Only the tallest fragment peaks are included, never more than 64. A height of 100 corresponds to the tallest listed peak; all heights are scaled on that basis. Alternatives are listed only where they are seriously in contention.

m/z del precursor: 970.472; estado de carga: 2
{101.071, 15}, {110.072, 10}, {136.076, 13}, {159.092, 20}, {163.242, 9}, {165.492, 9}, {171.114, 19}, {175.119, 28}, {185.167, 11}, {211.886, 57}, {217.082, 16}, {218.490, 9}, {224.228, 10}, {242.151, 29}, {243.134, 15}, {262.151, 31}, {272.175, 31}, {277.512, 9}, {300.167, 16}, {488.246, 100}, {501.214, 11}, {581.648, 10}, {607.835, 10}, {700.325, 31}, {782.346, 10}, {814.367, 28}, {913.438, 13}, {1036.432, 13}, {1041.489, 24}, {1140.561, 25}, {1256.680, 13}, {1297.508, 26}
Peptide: WLEEELVQVNPDPESR (99%)
Chemical formula: C85H130N22O30 | Monoisotopic mass: 1938.9323 Da | Explained intensity: 58% | Bond coverage: 9 of 15 | Protein's organism: Bacillus subtilis
Fragment ions: 488.246 = y4, 700.325 = y6, 262.151 = y2, 272.175 = a2, 175.119 = y1, 814.367 = y7, 1140.561 = y10, 1041.489 = y9, 159.092 = Imm-W, 217.082 = internal-ES, 300.167 = b2, 243.134 = internal-LE, 101.071 = Imm-Q, 913.438 = y8

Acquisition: Taxon: Bacillus subtilis subsp. subtilis str. 168. Experimental condition: strain: 168. Protein cleavage by trypsin. The instrument was Q Exactive.